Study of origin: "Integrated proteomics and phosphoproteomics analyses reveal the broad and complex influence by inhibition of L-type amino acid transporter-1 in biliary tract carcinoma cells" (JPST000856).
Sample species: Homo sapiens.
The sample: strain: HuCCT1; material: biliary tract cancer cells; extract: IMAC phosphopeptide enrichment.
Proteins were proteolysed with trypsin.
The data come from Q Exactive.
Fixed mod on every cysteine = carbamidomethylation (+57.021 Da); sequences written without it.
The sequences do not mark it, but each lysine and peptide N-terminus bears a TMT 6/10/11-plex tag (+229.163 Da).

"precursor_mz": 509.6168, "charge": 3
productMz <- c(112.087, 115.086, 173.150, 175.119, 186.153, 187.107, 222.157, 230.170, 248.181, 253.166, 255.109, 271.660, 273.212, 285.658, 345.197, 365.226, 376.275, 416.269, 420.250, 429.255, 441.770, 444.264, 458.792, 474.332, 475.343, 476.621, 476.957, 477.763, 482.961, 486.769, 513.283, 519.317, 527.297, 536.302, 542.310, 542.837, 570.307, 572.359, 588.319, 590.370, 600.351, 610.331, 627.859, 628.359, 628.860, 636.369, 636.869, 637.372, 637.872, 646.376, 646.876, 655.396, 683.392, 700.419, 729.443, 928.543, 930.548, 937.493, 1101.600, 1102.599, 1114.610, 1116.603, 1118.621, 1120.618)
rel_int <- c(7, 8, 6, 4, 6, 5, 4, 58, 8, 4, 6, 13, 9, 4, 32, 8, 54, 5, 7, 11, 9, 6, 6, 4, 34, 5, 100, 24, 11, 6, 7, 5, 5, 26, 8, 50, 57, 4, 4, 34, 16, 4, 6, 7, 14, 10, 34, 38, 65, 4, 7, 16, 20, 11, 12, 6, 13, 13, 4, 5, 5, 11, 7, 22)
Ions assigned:
y1: 376.275
y2: 475.343
y3: 590.370
y6²⁺: 458.792
b1: 345.197
b2: 444.264
y3-H2O: 572.359
y4-NH3: 729.443
y4-NH3²⁺: 365.226
y8-H3PO4²⁺: 542.837
b3-H3PO4: 513.283
b4-H3PO4: 570.307
b5-H3PO4: 683.392
b6-H3PO4²⁺: 420.250
b7-H3PO4²⁺: 477.763
b8-H3PO4²⁺: 527.297
a2: 416.269
parent-H3PO4³⁺: 476.957
imm. R-NH3: 112.087
tag ion: 230.170
Candidate: DVS(ph)GLRDVK
Assignment confidence: 99%
Alternative assignments: nothing close
Mods: phosphorylation on S3
Monoisotopic mass: 1525.8271 Da
Matched intensity: 52%
Bond coverage: 6 of 8
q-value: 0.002
Protein match: GTP-binding protein 4 (GTPBP4, Q9BZE4)
Precursor neutral mass: 1525.829 Da
Order not fixed by the main ion series: G4-R6